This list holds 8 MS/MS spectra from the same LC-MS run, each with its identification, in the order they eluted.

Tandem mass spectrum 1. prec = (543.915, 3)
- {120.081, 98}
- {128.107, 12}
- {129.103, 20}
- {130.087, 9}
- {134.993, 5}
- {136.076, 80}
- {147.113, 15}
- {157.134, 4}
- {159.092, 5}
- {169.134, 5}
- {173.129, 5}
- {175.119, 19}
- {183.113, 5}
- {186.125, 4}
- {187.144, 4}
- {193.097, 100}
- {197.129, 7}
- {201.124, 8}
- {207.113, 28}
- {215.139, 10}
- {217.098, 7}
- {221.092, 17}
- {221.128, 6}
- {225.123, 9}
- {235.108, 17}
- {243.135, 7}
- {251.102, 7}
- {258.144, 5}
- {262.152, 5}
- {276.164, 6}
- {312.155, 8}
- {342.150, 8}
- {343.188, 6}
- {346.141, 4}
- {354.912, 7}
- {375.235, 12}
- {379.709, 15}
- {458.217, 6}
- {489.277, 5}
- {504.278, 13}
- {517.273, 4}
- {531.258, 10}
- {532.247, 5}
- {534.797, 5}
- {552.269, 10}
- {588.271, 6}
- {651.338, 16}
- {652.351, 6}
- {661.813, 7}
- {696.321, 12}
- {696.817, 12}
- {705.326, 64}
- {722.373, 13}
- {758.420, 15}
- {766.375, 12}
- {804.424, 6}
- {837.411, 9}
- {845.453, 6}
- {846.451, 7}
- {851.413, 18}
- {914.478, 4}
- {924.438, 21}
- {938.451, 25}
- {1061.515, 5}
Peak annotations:
175.119 → y1
375.235 → y3
504.278 → y4
651.338 → y5
766.375 → y6
837.411 → y7
924.438 → y8
1061.515 → y9
531.258 → y9^2+
588.271 → y10^2+
661.813 → y11^2+
705.326 → y12^2+
221.092 → b2
696.321 → y12-18^2+
696.817 → y12-17^2+
193.097 → a2
173.129 → internal TV-28
183.113 → internal TV-18
201.124 → internal TV
207.113 → internal SF-28
217.098 → internal SF-18
235.108 → internal SF
251.102 → internal YS
120.081 → F immonium
136.076 → Y immonium
Peptide matches:
1) GYSFNHSADFETVR: very high, 99%
Chemical formula: C72H100N20O24

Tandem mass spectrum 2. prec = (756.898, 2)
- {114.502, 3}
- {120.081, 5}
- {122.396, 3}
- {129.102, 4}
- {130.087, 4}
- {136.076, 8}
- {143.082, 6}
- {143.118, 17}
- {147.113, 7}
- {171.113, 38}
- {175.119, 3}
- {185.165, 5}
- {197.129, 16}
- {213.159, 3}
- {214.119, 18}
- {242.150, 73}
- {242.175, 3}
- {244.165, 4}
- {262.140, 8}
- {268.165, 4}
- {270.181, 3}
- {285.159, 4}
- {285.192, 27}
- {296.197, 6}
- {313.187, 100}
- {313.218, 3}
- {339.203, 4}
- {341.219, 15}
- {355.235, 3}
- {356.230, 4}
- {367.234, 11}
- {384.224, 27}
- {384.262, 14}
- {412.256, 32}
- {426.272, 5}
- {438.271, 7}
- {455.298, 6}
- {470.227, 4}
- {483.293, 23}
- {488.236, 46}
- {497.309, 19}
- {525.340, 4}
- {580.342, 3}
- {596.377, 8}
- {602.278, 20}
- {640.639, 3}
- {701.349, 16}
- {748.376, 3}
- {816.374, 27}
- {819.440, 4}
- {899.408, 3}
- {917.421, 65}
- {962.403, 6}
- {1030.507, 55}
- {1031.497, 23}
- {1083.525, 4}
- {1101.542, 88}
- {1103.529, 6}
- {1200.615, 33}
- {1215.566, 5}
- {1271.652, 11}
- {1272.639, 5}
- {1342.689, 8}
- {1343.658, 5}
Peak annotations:
147.113 → y1
262.140 → y2
488.236 → y4
602.278 → y5
701.349 → y6
816.374 → y7
917.421 → y8
1030.507 → y9
1101.542 → y10
1200.615 → y11
1271.652 → y12
1342.689 → y13
171.113 → b2
242.150 → b3
313.187 → b4
412.256 → b5
483.293 → b6
596.377 → b7
129.102 → y1-18
130.087 → y1-17
470.227 → y4-18
899.408 → y8-18
1083.525 → y10-18
143.118 → a2
285.192 → a4
384.262 → a5
455.298 → a6
143.082 → internal AA
214.119 → internal VN
355.235 → internal AVAL
Peptide matches:
1) VAAAVALTDVNPEDK: very high, 99%
Chemical formula: C65H109N17O24

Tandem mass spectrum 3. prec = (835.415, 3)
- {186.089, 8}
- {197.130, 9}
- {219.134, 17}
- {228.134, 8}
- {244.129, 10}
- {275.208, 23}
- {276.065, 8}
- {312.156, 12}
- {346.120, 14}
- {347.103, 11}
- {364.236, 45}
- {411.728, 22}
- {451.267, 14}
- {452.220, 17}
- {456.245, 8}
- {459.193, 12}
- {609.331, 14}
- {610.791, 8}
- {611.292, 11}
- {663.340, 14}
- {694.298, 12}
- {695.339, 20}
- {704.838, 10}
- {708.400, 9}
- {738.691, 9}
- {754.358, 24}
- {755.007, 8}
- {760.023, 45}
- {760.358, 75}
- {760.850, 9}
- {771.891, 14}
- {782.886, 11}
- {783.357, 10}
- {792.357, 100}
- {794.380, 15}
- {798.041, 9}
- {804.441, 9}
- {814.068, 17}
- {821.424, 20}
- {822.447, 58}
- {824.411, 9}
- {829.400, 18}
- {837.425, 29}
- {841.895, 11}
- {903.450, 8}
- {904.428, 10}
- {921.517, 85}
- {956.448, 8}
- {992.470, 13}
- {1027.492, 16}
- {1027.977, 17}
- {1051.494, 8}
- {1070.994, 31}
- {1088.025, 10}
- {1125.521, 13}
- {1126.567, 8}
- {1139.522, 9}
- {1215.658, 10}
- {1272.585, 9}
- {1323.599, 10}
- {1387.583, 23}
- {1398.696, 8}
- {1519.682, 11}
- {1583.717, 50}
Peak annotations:
275.208 → y2
663.340 → y5
794.380 → y6
1125.521 → y9
1272.585 → y10
1387.583 → y11
694.298 → y11^2+
1583.717 → y13
792.357 → y13^2+
841.895 → y14^2+
1027.492 → y18^2+
1070.994 → y19^2+
1139.522 → y20^2+
760.023 → y20^3+
364.236 → b3
451.267 → b4
609.331 → b6
708.400 → b7
822.447 → b8
411.728 → b8^2+
921.517 → b9
760.358 → y13-64^2+
783.357 → y13-18^2+
804.441 → b8-18
1215.658 → b12-17
782.886 → b15-17^2+
956.448 → b18-17^2+
829.400 → precursor-18^3+
197.130 → internal VP
244.129 → internal DK
312.156 → internal PVD
459.193 → internal PVDM(+15.99)
Peptide matches:
1) LLHSASVNVPVDM(+15.99)TTEMSWDKK: very high, 99%
Chemical formula: C108H174N28O36S2

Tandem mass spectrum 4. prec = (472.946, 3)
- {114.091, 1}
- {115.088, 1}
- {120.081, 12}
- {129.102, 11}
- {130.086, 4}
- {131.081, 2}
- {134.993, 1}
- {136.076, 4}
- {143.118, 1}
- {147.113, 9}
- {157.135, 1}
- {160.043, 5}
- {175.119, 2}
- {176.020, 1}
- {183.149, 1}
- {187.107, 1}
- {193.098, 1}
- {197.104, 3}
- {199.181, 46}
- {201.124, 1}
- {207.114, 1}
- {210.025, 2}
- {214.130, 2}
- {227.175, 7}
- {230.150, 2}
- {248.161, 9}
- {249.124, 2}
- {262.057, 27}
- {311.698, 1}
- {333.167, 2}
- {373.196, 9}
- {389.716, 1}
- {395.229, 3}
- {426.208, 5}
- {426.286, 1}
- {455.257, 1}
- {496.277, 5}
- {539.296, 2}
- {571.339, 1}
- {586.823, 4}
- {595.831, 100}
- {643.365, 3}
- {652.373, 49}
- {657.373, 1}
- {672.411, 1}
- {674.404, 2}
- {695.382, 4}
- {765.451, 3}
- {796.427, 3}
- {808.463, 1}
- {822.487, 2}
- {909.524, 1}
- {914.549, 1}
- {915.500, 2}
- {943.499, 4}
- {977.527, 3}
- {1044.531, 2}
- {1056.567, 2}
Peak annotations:
147.113 → y1
248.161 → y2
395.229 → y3
496.277 → y4
977.527 → y9
595.831 → y11^2+
227.175 → b2
652.373 → b6
822.487 → b8
129.102 → y1-18
130.086 → y1-17
230.150 → y2-18
586.823 → y11-18^2+
643.365 → y12-18^2+
199.181 → a2
201.124 → internal VT
214.130 → internal GR
249.124 → internal TF
426.208 → internal GRPD
120.081 → F immonium
Peptide matches:
1) LIGRPDLGVTFTK: very high, 99%
Chemical formula: C65H109N17O18

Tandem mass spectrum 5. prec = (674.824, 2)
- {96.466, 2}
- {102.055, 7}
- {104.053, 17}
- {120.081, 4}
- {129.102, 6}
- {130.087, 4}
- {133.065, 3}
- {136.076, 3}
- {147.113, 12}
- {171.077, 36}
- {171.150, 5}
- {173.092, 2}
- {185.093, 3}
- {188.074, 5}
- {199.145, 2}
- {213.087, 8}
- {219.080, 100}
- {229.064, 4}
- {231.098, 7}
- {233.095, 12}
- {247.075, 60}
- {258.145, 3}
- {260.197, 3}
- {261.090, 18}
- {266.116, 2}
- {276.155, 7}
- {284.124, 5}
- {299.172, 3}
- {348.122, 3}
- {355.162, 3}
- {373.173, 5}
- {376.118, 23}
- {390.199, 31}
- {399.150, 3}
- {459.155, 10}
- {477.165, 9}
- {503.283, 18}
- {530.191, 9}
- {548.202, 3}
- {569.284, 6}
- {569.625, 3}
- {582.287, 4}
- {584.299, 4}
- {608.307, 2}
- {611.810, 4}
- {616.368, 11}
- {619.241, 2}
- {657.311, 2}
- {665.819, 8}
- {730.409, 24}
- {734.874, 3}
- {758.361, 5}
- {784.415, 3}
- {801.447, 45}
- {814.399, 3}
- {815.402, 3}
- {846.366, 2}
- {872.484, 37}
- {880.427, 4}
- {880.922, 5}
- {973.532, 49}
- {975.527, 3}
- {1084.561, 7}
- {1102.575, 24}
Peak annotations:
147.113 → y1
276.155 → y2
390.199 → y3
503.283 → y4
616.368 → y5
730.409 → y6
801.447 → y7
872.484 → y8
973.532 → y9
1102.575 → y10
247.075 → b2
376.118 → b3
477.165 → b4
548.202 → b5
619.241 → b6
846.366 → b8
129.102 → y1-18
130.087 → y1-17
258.145 → y2-18
373.173 → y3-17
784.415 → y7-17
1084.561 → y10-18
608.307 → y11-18^2+
229.064 → b2-18
459.155 → b4-18
530.191 → b5-18
219.080 → a2
348.122 → a3
665.819 → precursor-18^2+
173.092 → internal TA
213.087 → internal ET-18
231.098 → internal ET
233.095 → internal ME-28
261.090 → internal ME
299.172 → internal ANL
102.055 → E immonium
104.053 → M immonium
Peptide matches:
1) DMETAANLLNEK: very high, 99%
Chemical formula: C55H93N15O22S

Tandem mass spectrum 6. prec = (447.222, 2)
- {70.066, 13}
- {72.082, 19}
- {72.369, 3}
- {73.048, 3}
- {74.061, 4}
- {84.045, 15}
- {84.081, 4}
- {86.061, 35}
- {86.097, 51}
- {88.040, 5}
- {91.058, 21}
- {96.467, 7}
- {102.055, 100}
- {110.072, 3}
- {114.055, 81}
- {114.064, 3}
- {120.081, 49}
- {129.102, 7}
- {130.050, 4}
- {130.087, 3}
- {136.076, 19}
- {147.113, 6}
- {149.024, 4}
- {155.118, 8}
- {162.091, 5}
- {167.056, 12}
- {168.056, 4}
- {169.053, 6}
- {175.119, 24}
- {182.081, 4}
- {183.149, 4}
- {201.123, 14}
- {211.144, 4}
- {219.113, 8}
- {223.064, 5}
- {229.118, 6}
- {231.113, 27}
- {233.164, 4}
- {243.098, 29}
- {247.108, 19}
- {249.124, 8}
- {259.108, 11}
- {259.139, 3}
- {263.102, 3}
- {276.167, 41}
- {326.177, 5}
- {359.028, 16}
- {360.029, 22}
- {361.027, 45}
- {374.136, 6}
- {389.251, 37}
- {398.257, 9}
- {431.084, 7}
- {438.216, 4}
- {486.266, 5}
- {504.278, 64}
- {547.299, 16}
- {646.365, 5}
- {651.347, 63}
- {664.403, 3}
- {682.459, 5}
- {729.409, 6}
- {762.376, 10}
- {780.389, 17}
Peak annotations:
175.119 → y1
276.167 → y2
389.251 → y3
504.278 → y4
651.347 → y5
326.177 → y5^2+
780.389 → y6
114.055 → b1
243.098 → b2
259.139 → y2-17
486.266 → y4-18
762.376 → y6-18
86.061 → a1
438.216 → precursor-18^2+
201.123 → internal DL-28
229.118 → internal DL
263.102 → internal FD
74.061 → T immonium
84.045 → E-18 immonium
86.097 → L/I immonium
88.040 → D immonium
102.055 → E immonium
120.081 → F immonium
Peptide matches:
1) (+42.01)-AEFDLTR: very high, 99%
Chemical formula: C39H60N10O14

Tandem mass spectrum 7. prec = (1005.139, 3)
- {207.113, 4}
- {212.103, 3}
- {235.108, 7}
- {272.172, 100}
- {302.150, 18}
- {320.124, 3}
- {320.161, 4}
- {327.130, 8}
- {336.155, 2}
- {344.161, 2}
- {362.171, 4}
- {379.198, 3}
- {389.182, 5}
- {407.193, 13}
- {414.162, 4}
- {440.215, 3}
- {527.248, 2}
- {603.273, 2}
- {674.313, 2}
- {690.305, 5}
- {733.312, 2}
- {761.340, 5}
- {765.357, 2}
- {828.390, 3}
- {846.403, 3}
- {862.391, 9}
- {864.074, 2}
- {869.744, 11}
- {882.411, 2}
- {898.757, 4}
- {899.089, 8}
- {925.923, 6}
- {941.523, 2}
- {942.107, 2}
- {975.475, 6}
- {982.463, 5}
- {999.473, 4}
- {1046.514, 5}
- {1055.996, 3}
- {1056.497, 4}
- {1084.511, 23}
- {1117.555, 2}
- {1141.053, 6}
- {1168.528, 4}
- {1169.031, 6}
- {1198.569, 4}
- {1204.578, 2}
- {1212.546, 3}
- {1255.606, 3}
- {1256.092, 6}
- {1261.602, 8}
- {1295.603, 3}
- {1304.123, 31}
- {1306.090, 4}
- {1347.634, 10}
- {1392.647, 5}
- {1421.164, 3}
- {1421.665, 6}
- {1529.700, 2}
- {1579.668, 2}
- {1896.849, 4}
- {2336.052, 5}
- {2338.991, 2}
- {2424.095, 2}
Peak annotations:
272.172 → y2
603.273 → y5
690.305 → y6
761.340 → y7
862.391 → y8
975.475 → y9
1046.514 → y10
1117.555 → y11
1204.578 → y12
1261.602 → y13
1392.647 → y14
1529.700 → y15
765.357 → y15^2+
882.411 → y17^2+
925.923 → y18^2+
982.463 → y19^2+
1055.996 → y20^2+
1084.511 → y21^2+
1141.053 → y22^2+
1198.569 → y23^2+
1304.123 → y25^2+
1347.634 → y26^2+
898.757 → y26^3+
1421.164 → y27^2+
320.161 → b3
407.193 → b4
733.312 → b7
846.403 → b8
1896.849 → b18
1295.603 → y25-17^2+
302.150 → b3-18
389.182 → b4-18
828.390 → b8-18
379.198 → a4
999.473 → precursor-17^3+
207.113 → internal FS-28
212.103 → internal PN
235.108 → internal FS
327.130 → internal PND
336.155 → internal TFS
414.162 → internal SPND
440.215 → internal PNDI
899.089 → y26^3+ isotope
1056.497 → y20^2+ isotope
1421.665 → y27^2+ isotope
Peptide matches:
1) ATFSPNDIGFLSSFHMGSAALTASSEDPR: very high, 99%
Chemical formula: C131H197N35O45S

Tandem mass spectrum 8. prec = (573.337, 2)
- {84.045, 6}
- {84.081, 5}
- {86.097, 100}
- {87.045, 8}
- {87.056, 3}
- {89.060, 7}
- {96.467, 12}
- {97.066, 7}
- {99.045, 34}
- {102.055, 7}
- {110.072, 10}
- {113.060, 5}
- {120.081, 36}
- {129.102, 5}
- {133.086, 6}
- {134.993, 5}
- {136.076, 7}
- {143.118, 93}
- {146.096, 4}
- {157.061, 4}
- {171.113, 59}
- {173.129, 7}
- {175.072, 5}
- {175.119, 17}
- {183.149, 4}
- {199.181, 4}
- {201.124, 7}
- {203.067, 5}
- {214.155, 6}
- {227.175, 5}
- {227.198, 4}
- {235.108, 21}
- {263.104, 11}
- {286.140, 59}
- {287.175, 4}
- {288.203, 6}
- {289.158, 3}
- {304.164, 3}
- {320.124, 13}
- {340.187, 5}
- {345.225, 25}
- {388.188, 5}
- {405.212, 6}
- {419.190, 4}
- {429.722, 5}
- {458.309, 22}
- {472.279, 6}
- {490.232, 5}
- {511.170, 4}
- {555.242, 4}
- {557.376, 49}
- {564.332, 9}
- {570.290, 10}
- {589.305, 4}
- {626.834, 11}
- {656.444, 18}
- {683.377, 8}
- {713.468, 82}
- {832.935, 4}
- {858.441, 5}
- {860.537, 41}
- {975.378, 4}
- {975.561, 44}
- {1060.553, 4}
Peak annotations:
175.119 → y1
288.203 → y2
345.225 → y3
458.309 → y4
557.376 → y5
656.444 → y6
713.468 → y7
860.537 → y8
975.561 → y9
171.113 → b2
286.140 → b3
490.232 → b5
143.118 → a2
564.332 → precursor-18^2+
235.108 → internal DF-28
263.104 → internal DF
304.164 → internal FGV
320.124 → internal DFG
419.190 → internal DFGV
86.097 → L/I immonium
120.081 → F immonium
Peptide matches:
1) GLDFGVVLGLR: very high, 99%
Chemical formula: C53H88N14O14

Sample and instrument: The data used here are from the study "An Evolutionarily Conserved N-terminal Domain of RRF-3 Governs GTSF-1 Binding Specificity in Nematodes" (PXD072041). Species listed for the study: Caenorhabditis briggsae and Pristionchus pacificus. Recorded for this sample: material: whole animals (gravid adults); genotype: wild type; treatment: IgG control (rabbit IgG); time: adult; extract: immunoprecipitation. Digestion was done with trypsin. The fragmentation method was HCD, and the measurements were made on Q Exactive Plus.